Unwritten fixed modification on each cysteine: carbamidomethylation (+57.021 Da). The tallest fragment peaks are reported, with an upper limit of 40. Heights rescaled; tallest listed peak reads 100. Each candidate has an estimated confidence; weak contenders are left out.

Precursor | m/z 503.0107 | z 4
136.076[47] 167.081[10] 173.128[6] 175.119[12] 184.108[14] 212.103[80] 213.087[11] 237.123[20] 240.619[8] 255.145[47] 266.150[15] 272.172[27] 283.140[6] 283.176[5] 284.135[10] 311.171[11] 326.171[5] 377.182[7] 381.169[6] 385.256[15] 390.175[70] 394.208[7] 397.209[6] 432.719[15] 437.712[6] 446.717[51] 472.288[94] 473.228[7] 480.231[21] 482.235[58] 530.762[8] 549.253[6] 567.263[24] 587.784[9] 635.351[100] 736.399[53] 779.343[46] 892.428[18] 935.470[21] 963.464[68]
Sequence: ARHDSPDLAPNVTYSLPR
Estimated confidence: high
Lower-ranked matches: none found
Modified residues: none | Theoretical neutral mass: 2008.0126 Da | Order taken from the database: A1-D4, P6-D7
Explained peaks:
mz,ion
175.119,y1
272.172,y2
385.256,y3
472.288,y4
635.351,y5
736.399,y6
480.231,b4
240.619,b4(2+)
567.263,b5
284.135,b5(2+)
779.343,b7
390.175,b7(2+)
892.428,b8
446.717,b8(2+)
963.464,b9
482.235,b9(2+)
530.762,b10(2+)
587.784,b11(2+)
255.145,y2-NH3
549.253,b5-H2O
381.169,b7-H2O(2+)
437.712,b8-H2O(2+)
473.228,b9-H2O(2+)
935.470,a9
184.108,internal-PN-CO
212.103,internal-PN
213.087,internal-PD
283.140,internal-APN
311.171,internal-PNV
326.171,internal-PDL
397.209,internal-PDLA
136.076,Y immonium

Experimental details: Sample conditions: run type: standard. Method used for fragmentation: HCD. No biological sample was used; the peptides were synthesised.